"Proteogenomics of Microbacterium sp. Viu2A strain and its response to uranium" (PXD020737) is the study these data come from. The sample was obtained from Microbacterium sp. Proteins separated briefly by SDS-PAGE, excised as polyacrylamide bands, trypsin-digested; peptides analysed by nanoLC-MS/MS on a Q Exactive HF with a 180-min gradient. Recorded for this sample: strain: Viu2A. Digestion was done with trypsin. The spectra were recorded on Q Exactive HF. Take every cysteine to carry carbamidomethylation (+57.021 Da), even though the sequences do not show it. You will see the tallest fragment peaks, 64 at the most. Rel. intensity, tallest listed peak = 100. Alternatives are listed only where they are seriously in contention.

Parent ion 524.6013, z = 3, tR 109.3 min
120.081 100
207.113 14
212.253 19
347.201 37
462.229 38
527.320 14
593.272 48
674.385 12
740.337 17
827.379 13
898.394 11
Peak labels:
- 347.201: y3 +TAR
- 462.229: y4 +D
- 593.272: y5 +M
- 740.337: y6 +F
- 827.379: y7 +S
- 898.394: y8 +A
- 527.320: b5
- 674.385: b6 +F
- 120.081: imm. F
First choice: KIGDLFASFMDTAR (very high, 99%)
PTMs: none; Monoisotopic mass: 1570.7814 Da; Error: +0.4 ppm; Matched intensity: 90%; Observed mass: 1570.782 Da; Residues whose order the peaks leave open: K1-L5, T12-R14